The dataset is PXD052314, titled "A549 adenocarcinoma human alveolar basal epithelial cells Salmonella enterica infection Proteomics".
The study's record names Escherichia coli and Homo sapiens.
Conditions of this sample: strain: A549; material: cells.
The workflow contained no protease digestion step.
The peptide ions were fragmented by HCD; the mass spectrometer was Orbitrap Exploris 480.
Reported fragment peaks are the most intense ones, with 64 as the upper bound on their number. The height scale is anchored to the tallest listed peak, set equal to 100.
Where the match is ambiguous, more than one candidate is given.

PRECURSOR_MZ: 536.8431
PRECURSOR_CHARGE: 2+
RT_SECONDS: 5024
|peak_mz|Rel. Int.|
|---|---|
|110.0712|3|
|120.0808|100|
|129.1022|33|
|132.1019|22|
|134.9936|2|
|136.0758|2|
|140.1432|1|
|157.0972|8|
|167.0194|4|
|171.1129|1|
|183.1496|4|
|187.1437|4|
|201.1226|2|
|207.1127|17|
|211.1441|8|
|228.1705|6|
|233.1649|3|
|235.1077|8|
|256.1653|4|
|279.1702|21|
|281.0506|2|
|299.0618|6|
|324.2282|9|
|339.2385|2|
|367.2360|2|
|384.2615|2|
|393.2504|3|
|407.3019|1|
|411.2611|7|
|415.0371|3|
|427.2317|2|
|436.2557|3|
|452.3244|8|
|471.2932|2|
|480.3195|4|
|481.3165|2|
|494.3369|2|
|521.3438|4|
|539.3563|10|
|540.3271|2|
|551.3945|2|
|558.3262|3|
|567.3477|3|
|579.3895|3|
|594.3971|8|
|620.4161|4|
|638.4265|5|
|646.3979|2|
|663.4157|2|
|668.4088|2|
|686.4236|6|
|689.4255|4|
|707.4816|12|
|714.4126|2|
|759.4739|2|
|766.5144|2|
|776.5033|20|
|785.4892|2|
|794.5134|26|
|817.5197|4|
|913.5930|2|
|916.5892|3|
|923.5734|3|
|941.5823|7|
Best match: GVVKPLLSFI
Estimated confidence: 99%
Modifications: none | Formula: C53H89N11O12 | Calculated mass: 1071.6692 Da | Mass error: +2.3 ppm | Share of listed intensity explained: 79% | Measured neutral mass: 1071.672 Da | Residues the ladder does not order: G1-V2
Peak annotations:
  120.08 immonium F
  129.10 a2
  132.10 y1
  157.10 b2
  183.15 int(PL-CO)
  201.12 int(LS)
  207.11 int(SF-CO)
  211.14 int(PL)
  228.17 a3
  235.11 int(SF)
  256.17 b3
  279.17 y2
  324.23 int(PLL)
  339.24 int(KPL)
  367.24 b4-NH3
  384.26 b4
  411.26 int(PLLS)
  452.32 int(KPLL)
  471.29 b9²⁺
  481.32 b5
  558.33 int(PLLSF)
  594.40 b6
  689.43 y6
  707.48 b7
  766.51 a8
  776.50 b8-H2O
  794.51 b8
  817.52 y7
  913.59 a9
  916.59 y8
  923.57 b9-H2O
  941.58 b9